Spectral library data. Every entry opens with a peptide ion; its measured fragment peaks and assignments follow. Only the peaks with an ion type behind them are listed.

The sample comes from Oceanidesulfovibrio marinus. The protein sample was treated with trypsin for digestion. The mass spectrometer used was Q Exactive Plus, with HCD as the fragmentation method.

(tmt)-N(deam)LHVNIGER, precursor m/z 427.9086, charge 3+
102.055,2 <Imm-E>; 110.071,100 <Imm-H>
112.087,4 <Imm-R-NH3>; 158.092,6 <y1-NH3+>
159.076,2 <internal GE-CO>; 175.119,26 <y1+>
187.071,2 <internal GE>; 200.139,5 <internal NI-CO>
209.139,3 <internal HV-CO>; 214.118,6 <internal VN>
223.155,2 <internal LH-CO>; 228.134,2 <internal NI>
230.170,9 <tag ion>; 237.134,2 <internal HV>
251.150,6 <internal LH>; 289.168,2 <b3-H2O++>
298.173,58 <b3++>; 344.156,6 <y3-NH3+>
344.193,2 <y6++>; 345.196,46 <b1+>
347.707,7 <b4++>; 361.182,23 <y3+>
404.728,15 <b5++>; 412.722,9 <y7++>
422.234,4 <parent-NH3+++>; 430.285,2 <a2+>
457.239,2 <y4-NH3+>; 458.280,73 <b2+>
461.271,2 <b6++>; 469.264,3 <y8++>
474.266,19 <y4+>; 567.344,8 <a3+>
571.283,9 <y5-NH3+>; 588.309,53 <y5+>
595.338,32 <b3+>; 670.349,2 <y6-NH3+>
687.377,26 <y6+>
Match confidence: 99%

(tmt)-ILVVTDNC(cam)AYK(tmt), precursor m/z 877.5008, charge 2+
230.170,100 <tag ion>; 315.259,32 <a1+>
343.253,80 <b1+>; 376.275,49 <y1+>
428.341,5 <a2+>; 456.337,66 <b2+>
527.411,7 <a3+>; 539.339,20 <y2+>
555.406,74 <b3+>; 610.375,13 <y3+>
654.474,41 <b4+>; 755.521,12 <b5+>
770.406,10 <y4+>; 868.496,14 <parent-H2O++>
868.990,29 <parent-NH3++>; 870.550,25 <b6+>
884.448,36 <y5+>; 984.599,4 <b7+>
999.474,15 <y6+>; 1100.523,39 <y7+>
1144.622,5 <b8+>; 1199.593,40 <y8+>
1215.660,8 <b9+>; 1298.661,22 <y9+>
1378.729,6 <b10+>; 1411.744,28 <y10+>
Match confidence: 99%

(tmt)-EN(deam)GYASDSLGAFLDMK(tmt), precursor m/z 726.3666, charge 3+
104.053,8 <Imm-M>; 120.081,80 <Imm-F>
136.076,23 <Imm-Y>; 173.128,7 <internal SL-CO>
201.123,8 <internal SL>; 230.170,34 <tag ion>
258.145,6 <internal SLG>; 276.134,7 <internal GAF>
359.213,7 <b1+>; 376.186,9 <internal FLD>
376.275,78 <y1+>; 474.239,26 <b2+>
507.316,70 <y2+>; 622.343,100 <y3+>
694.324,22 <b4+>; 735.427,54 <y4+>
765.360,39 <b5+>; 852.392,8 <b6+>
882.495,30 <y5+>; 953.538,7 <y6+>
967.420,18 <b7+>; 1010.554,17 <y7+>
1036.440,25 <b8-H2O+>; 1054.451,29 <b8+>
1224.558,9 <b10+>; 1295.591,13 <b11+>
Match confidence: 99%

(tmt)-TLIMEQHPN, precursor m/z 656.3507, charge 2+
101.071,4 <Imm-Q>; 102.055,3 <Imm-E>
104.053,3 <Imm-M>; 110.071,83 <Imm-H>
133.061,5 <y1+>; 212.103,1 <y2-H2O+>
213.087,10 <y2-NH3+>; 230.113,100 <y2+>
230.170,9 <tag ion>; 235.119,5 <internal HP>
238.130,1 <internal QH-CO>; 240.097,1 <internal EQ-H2O>
258.108,2 <internal EQ>; 261.090,3 <internal ME>
266.124,2 <internal QH>; 303.222,1 <a1+>
331.217,6 <b1+>; 349.161,6 <y3-H2O+>
367.171,6 <y3+>; 389.149,1 <internal MEQ>
416.306,1 <a2+>; 444.301,9 <b2+>
478.202,1 <y4-NH3+>; 495.230,1 <y4+>
529.390,2 <a3+>; 532.791,2 <b7-H2O++>
541.796,14 <b7++>; 557.385,20 <b3+>
590.323,2 <b8++>; 647.340,2 <parent-H2O++>
647.837,9 <parent-NH3++>; 688.425,14 <b4+>
789.472,2 <a5+>; 817.468,24 <b5+>
917.532,8 <a6+>; 927.522,1 <b6-H2O+>
945.527,49 <b6+>; 1054.590,7 <a7+>
1082.586,9 <b7+>
Match confidence: 99%

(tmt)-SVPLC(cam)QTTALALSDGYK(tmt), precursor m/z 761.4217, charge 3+
101.071,8 <Imm-Q>; 133.043,13 <Imm-C(cam)>
136.076,17 <Imm-Y>; 230.170,52 <tag ion>
376.275,100 <y1+>; 416.270,49 <b2+>
539.339,22 <y2+>; 596.360,87 <y3+>
626.405,37 <b4+>; 711.387,41 <y4+>
780.411,8 <y5-H2O+>; 786.438,24 <b5+>
798.419,77 <y5+>; 911.503,44 <y6+>
914.496,16 <b6+>; 982.540,28 <y7+>
1095.626,11 <y8+>; 1187.631,11 <b9+>
Match confidence: 99%

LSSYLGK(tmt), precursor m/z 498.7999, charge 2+
136.075,72 <Imm-Y>; 173.128,10 <a2+>
183.112,9 <b2-H2O+>; 201.123,12 <b2+>
230.170,35 <tag ion>; 270.144,18 <b3-H2O+>
320.123,9 <internal SSY-H2O>; 338.133,7 <internal SSY>
376.274,61 <y1+>; 433.206,4 <b4-H2O+>
433.296,100 <y2+>; 546.380,46 <y3+>
709.443,11 <y4+>; 796.475,9 <y5+>
883.511,5 <y6+>
Match confidence: 99%